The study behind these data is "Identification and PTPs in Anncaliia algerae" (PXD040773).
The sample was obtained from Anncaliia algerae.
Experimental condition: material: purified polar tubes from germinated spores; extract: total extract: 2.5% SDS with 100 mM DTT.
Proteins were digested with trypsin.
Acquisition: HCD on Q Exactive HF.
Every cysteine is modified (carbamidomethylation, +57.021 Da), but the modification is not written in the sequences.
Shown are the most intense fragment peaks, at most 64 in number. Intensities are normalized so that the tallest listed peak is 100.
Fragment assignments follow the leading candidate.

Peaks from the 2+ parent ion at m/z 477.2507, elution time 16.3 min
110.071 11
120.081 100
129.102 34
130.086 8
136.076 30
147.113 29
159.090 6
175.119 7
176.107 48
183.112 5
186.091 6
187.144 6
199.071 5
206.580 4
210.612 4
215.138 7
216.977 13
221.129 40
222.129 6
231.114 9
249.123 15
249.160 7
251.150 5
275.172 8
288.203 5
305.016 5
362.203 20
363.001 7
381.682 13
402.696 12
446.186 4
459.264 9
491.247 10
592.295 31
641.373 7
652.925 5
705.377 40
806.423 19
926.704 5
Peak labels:
mz,ion
147.113,y1 +K
275.172,y3 +GA
491.247,y5 +ES
705.377,y7 +LT
806.423,y8 +T
249.123,b2 +FT
362.203,b3 +L
592.295,b5 +TE
129.102,y1-H2O
130.086,y1-NH3
231.114,b2-H2O
221.129,a2
187.144,int(TL-CO)
215.138,int(TL)
120.081,F immonium
Shortlist:
#1 FTLTESGAK 99%
Formula: C42H68N10O15
Mass error: +0.3 ppm
Share of listed intensity explained: 62%
Protein match: Glucose-6-phosphate 1-dehydrogenase (H312_01433, A0A059F2G8)
Observed mass: 952.487 Da
Order not fixed by the main ion series: G7-A8